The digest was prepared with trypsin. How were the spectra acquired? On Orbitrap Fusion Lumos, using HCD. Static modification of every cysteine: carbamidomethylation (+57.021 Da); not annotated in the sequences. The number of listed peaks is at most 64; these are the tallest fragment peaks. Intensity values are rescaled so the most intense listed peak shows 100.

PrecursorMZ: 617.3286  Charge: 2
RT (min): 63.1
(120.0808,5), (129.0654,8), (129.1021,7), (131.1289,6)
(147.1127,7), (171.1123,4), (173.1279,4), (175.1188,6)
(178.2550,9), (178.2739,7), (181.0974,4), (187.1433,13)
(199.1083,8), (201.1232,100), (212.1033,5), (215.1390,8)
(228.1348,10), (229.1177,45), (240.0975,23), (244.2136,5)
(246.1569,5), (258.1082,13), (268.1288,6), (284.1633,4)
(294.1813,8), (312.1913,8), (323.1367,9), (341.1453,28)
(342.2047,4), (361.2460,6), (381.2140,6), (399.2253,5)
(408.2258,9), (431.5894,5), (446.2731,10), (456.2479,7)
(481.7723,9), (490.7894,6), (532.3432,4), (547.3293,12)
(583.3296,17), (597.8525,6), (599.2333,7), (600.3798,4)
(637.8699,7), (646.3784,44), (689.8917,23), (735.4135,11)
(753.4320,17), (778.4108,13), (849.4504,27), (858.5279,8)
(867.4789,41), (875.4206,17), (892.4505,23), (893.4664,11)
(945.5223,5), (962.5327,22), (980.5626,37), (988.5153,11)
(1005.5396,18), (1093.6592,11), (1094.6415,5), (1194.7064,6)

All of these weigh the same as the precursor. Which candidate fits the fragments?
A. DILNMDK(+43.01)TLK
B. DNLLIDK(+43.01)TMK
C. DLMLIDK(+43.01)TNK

Option: A; peptide: DILNMDK(+43.01)TLK. Counting the matched b and y ions gives 9 for A, 3 for B and 4 for C.

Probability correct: 90%
Annotation: a(2)+ 201.1232, b(2)+ 229.1177, y(7)+ 892.4505, y(8)+ 1005.5396, y(7)-NH3+ 875.4206, y(6)+ 778.4108, y(8)-NH3+ 988.5153, y(1)+ 147.1127, y(1)-H2O+ 129.1021, b(4)+ 456.2479, y(3)+ 361.2460, b(3)+ 342.2047, y(4)+ 532.3432